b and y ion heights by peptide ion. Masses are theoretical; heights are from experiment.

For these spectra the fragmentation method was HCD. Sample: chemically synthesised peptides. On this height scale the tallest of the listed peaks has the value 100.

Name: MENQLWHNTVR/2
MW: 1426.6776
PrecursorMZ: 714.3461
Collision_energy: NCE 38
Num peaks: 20
175.1190 33 y1
261.0904 40 b2
274.1874 7 y2
313.6721 8 y5^2+
375.1333 23 b3
375.2350 12 y3
406.7117 5 y6^2+
463.2538 2 y7^2+
489.2780 39 y4
503.1919 14 b4
584.3045 4 y9^2+
616.2759 5 b5
626.3369 84 y5
648.8258 2 y10^2+
812.4162 100 y6
925.5002 44 y7
939.4141 1 b7
1053.5588 12 y8
1167.6018 17 y9
1296.6444 3 y10

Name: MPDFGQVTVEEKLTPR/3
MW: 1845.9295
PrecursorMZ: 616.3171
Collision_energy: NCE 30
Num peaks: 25
175.1190 11 y1
229.1005 8 b2
272.1717 20 y2
307.7029 6 y5^2+
344.1275 15 b3
372.2242 9 y6^2+
373.2194 22 y3
436.7455 2 y7^2+
486.3035 32 y4
491.1959 3 b4
536.8035 14 y9^2+
586.3377 22 y10^2+
614.3984 17 y5
650.3670 6 y11^2+
676.2759 6 b6
678.8777 58 y12^2+
743.4410 22 y6
752.4119 60 y13^2+
809.9254 57 y14^2+
858.4518 100 y15^2+
872.4836 38 y7
876.3920 6 b8
971.5520 20 y8
1072.5997 42 y9
1171.6681 17 y10

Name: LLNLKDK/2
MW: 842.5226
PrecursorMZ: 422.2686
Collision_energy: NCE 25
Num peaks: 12
147.1128 5 y1
227.1754 23 b2
262.1397 5 y2
309.1845 5 y5^2+
341.2183 7 b3
365.7265 16 y6^2+
390.2347 8 y3
454.3024 2 b4
503.3188 10 y4
617.3617 100 y5
697.4243 5 b6
730.4457 33 y6

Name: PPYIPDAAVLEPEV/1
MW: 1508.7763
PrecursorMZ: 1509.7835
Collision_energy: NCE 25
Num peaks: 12
344.1816 2 y3
471.2602 19 b4
683.3399 17 b6
754.3770 6 b7
825.4141 12 b8
827.4509 2 y8
924.4825 26 b9
1037.5667 22 b10
1039.5306 15 y10
1166.6093 100 b11
1392.7046 3 b13
1412.7307 2 y13

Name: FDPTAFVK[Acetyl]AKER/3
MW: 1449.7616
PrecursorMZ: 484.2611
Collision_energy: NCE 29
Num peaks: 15
263.1026 26 b2
337.2032 2 y5^2+
386.7374 2 y6^2+
432.2565 4 y3
460.2716 8 y7^2+
495.7902 25 y8^2+
532.2402 1 b5
546.3140 38 y9^2+
594.8404 100 y10^2+
652.3539 13 y11^2+
673.3992 29 y5
772.4676 20 y6
919.5359 15 y7
990.5731 15 y8
1091.6207 9 y9

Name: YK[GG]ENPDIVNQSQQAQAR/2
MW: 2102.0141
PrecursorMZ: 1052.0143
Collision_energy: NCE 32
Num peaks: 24
175.1190 6 y1
246.1561 9 y2
374.2146 9 y3
406.2085 16 b2
445.2518 11 y4
535.2511 25 b3
573.3104 11 y5
649.2940 14 b4
701.3689 6 y6
727.8710 5 y13^2+
788.4009 25 y7
861.3737 5 b6
916.4595 19 y8
929.4399 2 b15^2+
970.4827 4 y16^2+
974.4578 10 b7
1030.5024 66 y9
1073.5262 9 b8
1129.5708 62 y10
1242.6549 28 y11
1357.6819 12 y12
1454.7346 100 y13
1568.7776 26 y14
1697.8202 25 y15

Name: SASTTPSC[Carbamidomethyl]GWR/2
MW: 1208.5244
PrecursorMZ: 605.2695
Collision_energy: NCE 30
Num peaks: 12
159.0764 18 b2
175.1190 5 y1
246.1084 7 b3
381.6712 19 y6^2+
418.2197 3 y3
432.1951 6 y7^2+
578.2504 6 y4
665.2824 4 y5
762.3351 100 y6
863.3829 24 y7
964.4305 10 y8
1051.4625 13 y9

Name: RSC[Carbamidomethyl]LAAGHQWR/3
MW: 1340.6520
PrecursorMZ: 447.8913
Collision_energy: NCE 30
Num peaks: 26
175.1190 24 y1
202.5892 12 b3^2+
245.1321 16 y3^2+
259.1312 9 b4^2+
294.6497 12 b5^2+
313.6615 58 y4^2+
330.1683 1 b6^2+
342.1722 28 y5^2+
361.1983 33 y2
377.6908 23 y6^2+
404.1711 74 b3
413.2094 19 y7^2+
427.2085 10 b8^2+
469.7514 2 y8^2+
489.2568 100 y3
491.2378 10 b9^2+
517.2551 54 b4
588.2922 64 b5
593.2827 3 y10^2+
626.3157 34 y4
659.3293 19 b6
683.3372 68 y5
716.3508 77 b7
754.3743 58 y6
825.4114 21 y7
853.4097 5 b8

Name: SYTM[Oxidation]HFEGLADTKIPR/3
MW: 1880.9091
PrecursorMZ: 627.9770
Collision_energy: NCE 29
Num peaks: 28
175.1190 29 y1
251.1026 37 b2
257.1790 12 y4^2+
272.1717 56 y2
307.7029 100 y5^2+
352.1503 16 b3
365.2163 26 y6^2+
385.2558 71 y3
400.7349 43 y7^2+
485.7876 13 y9^2+
513.3508 44 y4
550.3090 19 y10^2+
614.3984 51 y5
623.8431 41 y11^2+
636.2446 11 b5
692.3726 97 y12^2+
729.4254 65 y6
765.8903 27 y13^2+
800.4625 58 y7
816.4141 76 y14^2+
854.4060 8 b15^2+
969.3771 23 b8
970.5680 23 y9
1082.4612 14 b9
1099.6106 19 y10
1153.4983 7 b10
1246.6790 14 y11
1268.5253 18 b11

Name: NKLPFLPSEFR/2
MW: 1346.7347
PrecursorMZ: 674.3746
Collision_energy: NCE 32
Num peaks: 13
175.1190 1 y1
243.1452 23 b2
322.1874 5 y2
356.2292 35 b3
496.7636 3 y8^2+
553.3057 1 y9^2+
587.3188 2 b10^2+
635.3148 11 y5
713.4344 1 b6
748.3988 3 y6
895.4672 4 y7
992.5200 100 y8
1105.6040 13 y9

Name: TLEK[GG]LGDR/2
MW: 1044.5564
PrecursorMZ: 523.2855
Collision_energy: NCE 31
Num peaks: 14
175.1190 10 y1
215.1390 29 b2
290.1459 4 y2
344.1816 3 b3
347.1674 27 y3
351.6983 3 y5^2+
416.2196 7 y6^2+
460.2514 34 y4
472.7616 11 y7^2+
586.3195 4 b4
699.4036 4 b5
702.3893 38 y5
831.4319 100 y6
944.5160 5 y7

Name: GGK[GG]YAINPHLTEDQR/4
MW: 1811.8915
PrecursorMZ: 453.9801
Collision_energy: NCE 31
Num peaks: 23
115.0502 20 b2
175.1190 8 y1
179.0977 2 b3^2+
296.1479 4 b5^2+
303.1775 100 y2
357.1881 33 b3
418.2045 12 y3
449.7225 75 y7^2+
498.2489 75 y8^2+
520.2514 14 b4
547.2471 13 y4
555.2703 24 y9^2+
566.9568 5 y13^3+
591.2885 37 b5
611.8124 19 y10^2+
647.3309 18 y11^2+
648.2947 43 y5
704.3726 8 b6
728.8626 9 y12^2+
761.3788 58 y6
898.4377 15 y7
995.4905 23 y8
1109.5334 3 y9

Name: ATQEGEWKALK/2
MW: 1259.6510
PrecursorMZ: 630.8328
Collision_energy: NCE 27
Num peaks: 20
147.1128 77 y1
173.0921 27 b2
260.1969 46 y2
301.1506 10 b3
331.2340 28 y3
430.1932 14 b4
459.3289 13 y4
501.2380 10 b9^2+
544.7904 76 y9^2+
557.7800 12 b10^2+
595.3142 57 y10^2+
645.4083 25 y5
774.4509 9 y6
802.3366 7 b7
831.4723 100 y7
930.4316 5 b8
960.5149 93 y8
1001.4687 24 b9
1088.5735 41 y9
1114.5527 54 b10